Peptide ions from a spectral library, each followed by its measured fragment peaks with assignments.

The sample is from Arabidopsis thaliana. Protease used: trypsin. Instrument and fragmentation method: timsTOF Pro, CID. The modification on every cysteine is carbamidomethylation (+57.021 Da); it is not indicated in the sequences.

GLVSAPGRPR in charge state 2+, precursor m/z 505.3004
283.1782;2%
283.6624;3%
291.6796;2% = y5²⁺
294.1516;2%
299.1432;2%
339.2089;4% = b4-H2O
350.2355;3%
353.2004;2%
361.7169;2% = y7-H2O²⁺
371.7151;2%
411.2536;5% = y3-NH3
426.2502;3%
428.2701;3% = y3
453.7198;2%
468.2661;4% = y4-NH3
484.3021;4%
486.2986;2%
487.7818;2%
487.7993;2%
494.2496;2%
496.3182;3%
496.8069;2%
522.3186;2%
540.3327;5%
565.3300;17% = y5-NH3
565.3552;4%
582.3524;26% = y5
583.3734;5%
584.3221;7%
636.3661;7% = y6-NH3
653.3924;8% = y6
680.3767;3%
723.3901;11% = y7-NH3
723.4125;3%
738.4290;2% = b8
740.4246;24% = y7
822.4670;11% = y8-NH3
839.5004;17% = y8
853.4998;2%
1009.6015;100% = parent
Conf.: near certain

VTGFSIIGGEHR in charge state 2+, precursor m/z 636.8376
228.1406;8%
312.1854;33% = y2
341.1808;6%
359.2071;8%
377.2275;7%
387.2057;6% = b4-H2O
393.1819;14% = internal TGFS
405.2196;5% = b4
434.7393;5% = y8²⁺
440.2613;7%
444.2860;6%
447.2281;5%
464.2725;5%
488.2581;11%
493.2576;5%
498.2503;22% = y4
506.2900;6%
536.7919;24% = y10²⁺
555.2725;100% = y5
555.3348;5%
559.3399;9%
569.7949;5%
576.3270;24%
587.3162;15% = b6-H2O
587.3287;8%
591.8199;7%
615.3145;5%
645.3510;5%
668.3539;89% = y6
668.3718;20%
669.3925;5%
781.4359;34% = y7
781.4682;13%
782.6109;7%
868.4705;48% = y8
868.5111;6%
1017.6078;6%
1072.5726;75% = y10
1173.6172;5% = y11
1272.6768;26%
Conf.: near certain